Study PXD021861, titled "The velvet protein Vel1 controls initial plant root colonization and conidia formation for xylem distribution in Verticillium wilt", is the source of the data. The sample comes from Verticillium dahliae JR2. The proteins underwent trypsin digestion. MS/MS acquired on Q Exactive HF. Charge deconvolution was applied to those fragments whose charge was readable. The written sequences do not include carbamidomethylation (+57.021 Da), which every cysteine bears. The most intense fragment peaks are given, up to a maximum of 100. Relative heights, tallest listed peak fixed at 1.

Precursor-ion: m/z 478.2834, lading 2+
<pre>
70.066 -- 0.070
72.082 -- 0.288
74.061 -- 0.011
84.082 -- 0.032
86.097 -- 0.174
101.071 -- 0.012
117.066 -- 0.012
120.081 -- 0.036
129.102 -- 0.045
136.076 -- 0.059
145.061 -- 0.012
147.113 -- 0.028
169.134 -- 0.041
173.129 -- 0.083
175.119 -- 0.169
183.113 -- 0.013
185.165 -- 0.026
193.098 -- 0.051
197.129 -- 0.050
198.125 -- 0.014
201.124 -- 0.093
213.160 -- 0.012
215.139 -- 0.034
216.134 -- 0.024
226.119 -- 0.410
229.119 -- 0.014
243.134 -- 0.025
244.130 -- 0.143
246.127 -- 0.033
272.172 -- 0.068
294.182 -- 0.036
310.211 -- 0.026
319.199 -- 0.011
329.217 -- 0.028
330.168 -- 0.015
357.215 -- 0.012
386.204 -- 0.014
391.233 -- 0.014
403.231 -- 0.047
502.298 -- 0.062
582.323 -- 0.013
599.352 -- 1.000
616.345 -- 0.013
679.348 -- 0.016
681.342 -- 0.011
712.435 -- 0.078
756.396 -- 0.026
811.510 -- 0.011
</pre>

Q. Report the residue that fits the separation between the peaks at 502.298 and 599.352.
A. The residue matching the gap of 97.054 is proline (P), residue mass 97.053.

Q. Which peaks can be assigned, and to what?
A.
175.119: y1 +R
403.231: y3 +LD
502.298: y4 +V
599.352: y5 +P
712.435: y6 +L
811.510: y7 +V
145.061: b2 +GS
244.130: b3 +V
357.215: b4 +L
386.204: y3-NH3
582.323: y5-NH3
226.119: b3-H2O
117.066: a2
216.134: a3
329.217: a4
169.134: PV-CO internal
185.165: VL-CO internal
197.129: PV internal
201.124: LD-CO internal
213.160: VL internal
229.119: LD internal
310.211: VLP internal
70.066: imm(P)
72.082: imm(V)
86.097: imm(L/I)

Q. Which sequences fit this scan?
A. GSVLPVLDR
How sure: 99%
Runners-up: none close

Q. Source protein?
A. PH domain-containing protein (BJF96_g2798, A0A2J8E8X4), residues 121 to 129.

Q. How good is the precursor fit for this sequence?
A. Since the calculated m/z is 478.2822, the error works out to +2.5 ppm.

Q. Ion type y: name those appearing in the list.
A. y1, y3, y4, y5, y6 and y7.

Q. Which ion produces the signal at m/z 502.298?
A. What appears at m/z 502.298 is y4, namely the last 4 residues (VLDR), charge 1+.